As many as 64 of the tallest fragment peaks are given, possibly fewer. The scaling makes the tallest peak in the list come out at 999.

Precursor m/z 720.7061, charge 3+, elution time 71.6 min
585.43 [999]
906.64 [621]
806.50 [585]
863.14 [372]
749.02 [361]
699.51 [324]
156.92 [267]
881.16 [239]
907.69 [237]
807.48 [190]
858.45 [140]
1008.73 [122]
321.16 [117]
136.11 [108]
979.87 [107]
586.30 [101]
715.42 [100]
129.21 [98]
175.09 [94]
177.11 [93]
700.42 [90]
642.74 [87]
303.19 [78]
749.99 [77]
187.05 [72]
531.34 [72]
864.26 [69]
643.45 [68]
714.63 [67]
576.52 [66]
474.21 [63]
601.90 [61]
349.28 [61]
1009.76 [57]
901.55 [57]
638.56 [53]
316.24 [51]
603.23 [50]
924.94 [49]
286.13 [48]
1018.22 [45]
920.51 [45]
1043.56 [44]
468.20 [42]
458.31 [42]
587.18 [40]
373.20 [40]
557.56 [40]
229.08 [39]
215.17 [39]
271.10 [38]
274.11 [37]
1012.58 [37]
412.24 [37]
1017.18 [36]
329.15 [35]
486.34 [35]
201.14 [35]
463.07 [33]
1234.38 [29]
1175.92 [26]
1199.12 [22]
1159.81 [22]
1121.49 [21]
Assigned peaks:
175.09	y1
585.43	y10^2+
642.74	y11^2+
699.51	y12^2+
749.02	y13^2+
806.50	y14^2+
863.14	y15^2+
906.64	y16^2+
979.87	y17^2+
1008.73	y18^2+
349.28	b4
858.45	b9-18
321.16	a4
Match: GSGFSLDVIDGPISQRENLR
Posterior probability: 99%
Runners-up: -
Molecular formula: C92H150N28O32
Precursor error: -0.3 ppm
Backbone bonds with an ion: 10 of 19
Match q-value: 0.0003
Source protein: Signal-induced proliferation-associated 1-like protein 1 (Sipa1l1, Q8C0T5)
Protein's organism: Mus musculus
Precursor neutral mass: 2159.096 Da
Order taken from the database: G1-S2, G11-L19

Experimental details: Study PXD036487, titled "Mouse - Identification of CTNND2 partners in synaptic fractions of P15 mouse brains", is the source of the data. The sample under study is from Mus musculus. Experimental condition: strain: Swiss; material: brain synaptic membrane fraction; time: postnatal day 15. The digestion used trypsin. Spectra from Orbitrap Fusion, fragmentation method HCD. Fragment m/z values are accurate only to about 0.5.